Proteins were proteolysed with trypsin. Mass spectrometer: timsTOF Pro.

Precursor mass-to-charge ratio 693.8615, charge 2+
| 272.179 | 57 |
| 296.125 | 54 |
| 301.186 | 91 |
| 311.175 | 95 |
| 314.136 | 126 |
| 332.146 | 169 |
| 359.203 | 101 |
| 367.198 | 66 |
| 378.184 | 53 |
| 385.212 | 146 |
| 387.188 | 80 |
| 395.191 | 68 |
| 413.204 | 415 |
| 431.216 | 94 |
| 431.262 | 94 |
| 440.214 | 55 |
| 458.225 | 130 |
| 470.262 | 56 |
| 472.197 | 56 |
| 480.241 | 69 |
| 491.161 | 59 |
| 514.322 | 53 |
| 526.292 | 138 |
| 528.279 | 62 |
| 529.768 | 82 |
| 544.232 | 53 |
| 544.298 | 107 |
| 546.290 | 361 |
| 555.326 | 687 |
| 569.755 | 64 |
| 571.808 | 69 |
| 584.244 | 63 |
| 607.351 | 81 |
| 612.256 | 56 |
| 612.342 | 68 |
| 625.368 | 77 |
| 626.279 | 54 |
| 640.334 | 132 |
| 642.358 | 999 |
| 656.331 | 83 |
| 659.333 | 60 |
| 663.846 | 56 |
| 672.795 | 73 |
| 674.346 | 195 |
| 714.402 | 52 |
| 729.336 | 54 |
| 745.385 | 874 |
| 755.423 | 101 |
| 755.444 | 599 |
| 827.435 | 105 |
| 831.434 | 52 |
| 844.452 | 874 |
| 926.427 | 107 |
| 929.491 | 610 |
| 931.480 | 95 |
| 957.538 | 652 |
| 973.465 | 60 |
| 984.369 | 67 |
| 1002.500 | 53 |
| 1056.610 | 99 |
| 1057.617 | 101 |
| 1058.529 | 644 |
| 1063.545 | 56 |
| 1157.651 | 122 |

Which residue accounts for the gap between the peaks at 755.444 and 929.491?
Here the gap is 174.047, a match for cysteine (C) with propionamide with its residue mass of 174.046.

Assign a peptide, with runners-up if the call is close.
AASVEC[+71.0371]ISPVSPR 0.99

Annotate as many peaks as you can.
  359.203 y3
  555.326 y5
  642.358 y6
  755.444 y7
  929.491 y8
  1058.529 y9
  529.768 y9(2+)
  458.225 b5
  311.175 b4-H2O
  440.214 b5-H2O
  387.188 ASVE internal

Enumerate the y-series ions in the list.
y3, y5, y6, y7, y8 and y9.

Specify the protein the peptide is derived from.
SHC-transforming protein 3 (SHC3, Q92529), residues 472 to 484.

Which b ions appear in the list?
b5.

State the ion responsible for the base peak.
Assignment for m/z 642.358: y6, i.e. the last 6 residues (SPVSPR), charge 1+.